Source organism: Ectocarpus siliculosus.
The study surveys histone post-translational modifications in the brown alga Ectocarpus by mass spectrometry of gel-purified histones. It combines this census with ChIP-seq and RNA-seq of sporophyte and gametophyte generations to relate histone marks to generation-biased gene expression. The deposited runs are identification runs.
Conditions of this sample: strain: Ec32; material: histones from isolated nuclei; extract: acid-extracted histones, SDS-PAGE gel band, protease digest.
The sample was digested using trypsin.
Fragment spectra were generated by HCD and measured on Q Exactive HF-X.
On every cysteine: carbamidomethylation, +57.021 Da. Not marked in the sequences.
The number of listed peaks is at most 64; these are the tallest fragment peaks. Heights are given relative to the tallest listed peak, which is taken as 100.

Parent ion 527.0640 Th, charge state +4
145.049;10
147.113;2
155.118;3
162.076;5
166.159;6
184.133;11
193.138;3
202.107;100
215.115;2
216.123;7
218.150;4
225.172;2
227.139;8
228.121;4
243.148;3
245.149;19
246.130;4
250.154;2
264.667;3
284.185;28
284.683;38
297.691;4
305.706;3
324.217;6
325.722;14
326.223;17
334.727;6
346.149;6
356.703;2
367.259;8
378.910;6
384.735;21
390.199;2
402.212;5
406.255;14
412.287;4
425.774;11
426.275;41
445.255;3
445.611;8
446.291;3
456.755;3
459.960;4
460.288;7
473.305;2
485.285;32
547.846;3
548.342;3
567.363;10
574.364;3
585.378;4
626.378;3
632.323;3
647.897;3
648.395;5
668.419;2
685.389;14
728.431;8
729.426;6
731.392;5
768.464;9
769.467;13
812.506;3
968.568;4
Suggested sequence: IGKLPIKVPSNVQVEINEK
Est. probability: 90%
Alternative assignments: none close
Elemental formula: C95H165N25O28
Monoisotopic mass: 2104.2256 Da
Matched intensity: 5%
Bond coverage: 6 of 18
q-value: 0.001
Protein: Large ribosomal subunit protein uL6c (rpl6, D1J738)
Residues: 4-22
Species: Ectocarpus siliculosus
Residues whose order the peaks leave open: I1-L4, P5-N11, V12-Q13, E15-I16, N17-E18
Fragment matches:
145.049;10 (unassigned)
147.113;2 (y1)
155.118;3 (unassigned)
162.076;5 (unassigned)
166.159;6 (unassigned)
184.133;11 (unassigned)
193.138;3 (unassigned)
202.107;100 (unassigned)
215.115;2 (unassigned)
216.123;7 (unassigned)
218.150;4 (unassigned)
225.172;2 (unassigned)
227.139;8 (unassigned)
228.121;4 (unassigned)
243.148;3 (unassigned)
245.149;19 (unassigned)
246.130;4 (unassigned)
250.154;2 (unassigned)
264.667;3 (unassigned)
284.185;28 (unassigned)
284.683;38 (unassigned)
297.691;4 (unassigned)
305.706;3 (unassigned)
324.217;6 (unassigned)
325.722;14 (unassigned)
326.223;17 (unassigned)
334.727;6 (unassigned)
346.149;6 (unassigned)
356.703;2 (unassigned)
367.259;8 (b7-NH3^2+)
378.910;6 (unassigned)
384.735;21 (unassigned)
390.199;2 (y3)
402.212;5 (unassigned)
406.255;14 (unassigned)
412.287;4 (b4)
425.774;11 (unassigned)
426.275;41 (unassigned)
445.255;3 (unassigned)
445.611;8 (unassigned)
446.291;3 (unassigned)
456.755;3 (unassigned)
459.960;4 (unassigned)
460.288;7 (unassigned)
473.305;2 (unassigned)
485.285;32 (unassigned)
547.846;3 (unassigned)
548.342;3 (unassigned)
567.363;10 (unassigned)
574.364;3 (b11^2+)
585.378;4 (unassigned)
626.378;3 (unassigned)
632.323;3 (y5)
647.897;3 (unassigned)
648.395;5 (unassigned)
668.419;2 (unassigned)
685.389;14 (unassigned)
728.431;8 (unassigned)
729.426;6 (unassigned)
731.392;5 (y6)
768.464;9 (unassigned)
769.467;13 (unassigned)
812.506;3 (unassigned)
968.568;4 (unassigned)